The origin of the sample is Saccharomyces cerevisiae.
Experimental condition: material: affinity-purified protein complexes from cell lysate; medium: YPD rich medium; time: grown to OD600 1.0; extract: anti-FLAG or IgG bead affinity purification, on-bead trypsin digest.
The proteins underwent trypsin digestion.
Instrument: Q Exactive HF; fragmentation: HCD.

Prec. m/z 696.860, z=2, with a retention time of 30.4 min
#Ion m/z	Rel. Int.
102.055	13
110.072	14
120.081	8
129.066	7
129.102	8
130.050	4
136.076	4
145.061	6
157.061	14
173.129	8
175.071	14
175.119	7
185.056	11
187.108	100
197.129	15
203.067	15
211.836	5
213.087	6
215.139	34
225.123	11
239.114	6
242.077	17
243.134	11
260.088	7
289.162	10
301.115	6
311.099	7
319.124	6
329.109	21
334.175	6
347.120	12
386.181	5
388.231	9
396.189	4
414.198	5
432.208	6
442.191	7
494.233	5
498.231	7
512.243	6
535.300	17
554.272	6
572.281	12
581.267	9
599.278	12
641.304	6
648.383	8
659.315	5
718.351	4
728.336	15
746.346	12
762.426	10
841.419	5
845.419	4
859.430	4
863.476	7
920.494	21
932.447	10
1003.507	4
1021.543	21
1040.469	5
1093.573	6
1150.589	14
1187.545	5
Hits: {"ELETGTNLFVNR": 0.99}
PTMs: none | Calculated monoisotopic mass: 1391.7045 Da | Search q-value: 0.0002 | Protein: Clathrin heavy chain (CHC1, P22137) | Protein positions: 292-303 | Taxon: Saccharomyces cerevisiae | Observed mass: 1391.705 Da | Order taken from the database: E1-L2
Annotated peaks: y1 175.12, y2 289.16, y3 388.23, y4 535.30, y5 648.38, y6 762.43, y7 863.48, y8 920.49, y9 1021.54, y10 1150.59, b2 243.13, b2-H2O 225.12, a1 102.06, a2 215.14, Imm-F 120.08